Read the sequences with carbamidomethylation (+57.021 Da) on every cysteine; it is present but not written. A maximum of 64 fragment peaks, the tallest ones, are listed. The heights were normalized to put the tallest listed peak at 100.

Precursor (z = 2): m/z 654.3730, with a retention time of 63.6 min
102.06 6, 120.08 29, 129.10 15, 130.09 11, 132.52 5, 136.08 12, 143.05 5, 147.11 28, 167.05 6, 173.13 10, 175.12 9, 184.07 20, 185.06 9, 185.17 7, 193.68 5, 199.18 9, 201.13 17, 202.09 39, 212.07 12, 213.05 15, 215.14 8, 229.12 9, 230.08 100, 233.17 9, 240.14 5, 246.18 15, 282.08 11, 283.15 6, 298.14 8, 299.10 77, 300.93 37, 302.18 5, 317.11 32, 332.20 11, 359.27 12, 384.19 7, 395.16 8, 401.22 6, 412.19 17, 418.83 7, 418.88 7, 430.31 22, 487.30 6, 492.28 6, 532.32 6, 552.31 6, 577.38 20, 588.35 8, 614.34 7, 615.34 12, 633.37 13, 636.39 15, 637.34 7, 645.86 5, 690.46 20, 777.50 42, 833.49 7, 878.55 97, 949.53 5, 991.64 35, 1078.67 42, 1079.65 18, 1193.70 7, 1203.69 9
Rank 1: NDSLTSLFALVK (confidence 0.99)
Calculated monoisotopic mass: 1306.7133 Da
Precursor mass error: +13.9 ppm
Intensity explained: 70%
Precursor neutral mass: 1306.731 Da
Peak assignments: {"F immonium": 120.08, "y1-18": 129.10, "y1-17": 130.09, "y1": 147.11, "SL-28 internal": 173.13, "SL internal": 201.13, "a2": 202.09, "b2-18": 212.07, "b2-17": 213.05, "LT internal": 215.14, "b2": 230.08, "y2": 246.18, "b3-18": 299.10, "SLT internal": 302.18, "b3": 317.11, "LFA internal": 332.20, "y3": 359.27, "b4-18": 412.19, "y4": 430.31, "y5": 577.38, "y11-18^2": 588.35, "prec-17^2": 645.86, "y6": 690.46, "y7": 777.50, "y8": 878.55, "y9": 991.64, "y10": 1078.67, "y11": 1193.70}

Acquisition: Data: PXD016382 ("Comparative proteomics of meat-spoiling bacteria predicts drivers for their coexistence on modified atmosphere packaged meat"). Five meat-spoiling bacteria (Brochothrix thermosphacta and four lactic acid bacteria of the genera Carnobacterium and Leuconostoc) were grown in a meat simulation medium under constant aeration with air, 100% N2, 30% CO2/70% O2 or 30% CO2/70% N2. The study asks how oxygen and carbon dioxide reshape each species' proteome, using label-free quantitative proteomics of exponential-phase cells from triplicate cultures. Recorded for this sample: material: bacterial cells; medium: meat simulation medium; time: exponential growth phase. Digestion was done with trypsin. Mass spectrometer: Q Exactive HF-X. Fragmentation method: HCD.